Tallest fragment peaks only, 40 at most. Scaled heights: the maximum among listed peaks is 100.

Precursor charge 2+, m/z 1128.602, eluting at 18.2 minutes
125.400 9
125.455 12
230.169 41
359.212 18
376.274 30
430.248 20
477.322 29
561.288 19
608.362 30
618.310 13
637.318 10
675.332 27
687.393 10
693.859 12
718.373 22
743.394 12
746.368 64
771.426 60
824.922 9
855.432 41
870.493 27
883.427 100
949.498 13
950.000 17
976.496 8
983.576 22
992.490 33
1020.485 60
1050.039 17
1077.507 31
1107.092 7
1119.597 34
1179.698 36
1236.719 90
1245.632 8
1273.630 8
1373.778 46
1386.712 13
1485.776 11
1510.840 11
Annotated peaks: tag ion (230.169) | b1 (359.212) | y1 (376.274) | b2 (430.248) | y2 (477.322) | b3 (561.288) | y3 (608.362) | b4 (618.310) | b11++ (637.318) | b5 (675.332) | y10++ (687.393) | b12++ (693.859) | a6 (718.373) | b13++ (743.394) | b6 (746.368) | y4 (771.426) | b14++ (824.922) | a7 (855.432) | y5 (870.493) | b7 (883.427) | y16++ (949.498) | y16++ M+1 (950.000) | y6 (983.576) | a8 (992.490) | b8 (1020.485) | b9 (1077.507) | precursor-H2O++ (1119.597) | y8 (1179.698) | y9 (1236.719) | a11 (1245.632) | b11 (1273.630) | y10 (1373.778) | b12 (1386.712) | b13 (1485.776) | y11 (1510.840)
Rank 1: (tmt)-EAMGGAHHGPVLVYMTK(tmt)
Confidence: high, 99%
Chemical formula: C95[13C]8H164N24[15N]2O26S2 | Calculated mass: 2255.1961 Da | Explained intensity: 95% | Bond coverage: 15 of 16 | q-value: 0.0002 | Protein's organism: Chaetomium thermophilum | Precursor neutral mass: 2255.189 Da | Order not fixed by the main ion series: P10-V11

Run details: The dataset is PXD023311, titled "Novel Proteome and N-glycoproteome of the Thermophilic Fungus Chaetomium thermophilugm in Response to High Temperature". The sample originates from Thermochaetoides thermophila. Recorded for this sample: strain: CGMCC 3.17990; material: mycelium; medium: CCM medium; time: 3 days growth; temperature: 30, 50 and 55 °C mixed in one TMT set; fraction: 14. Peptides were generated by digestion with trypsin. Fragment spectra were generated by HCD and measured on Q Exactive Plus.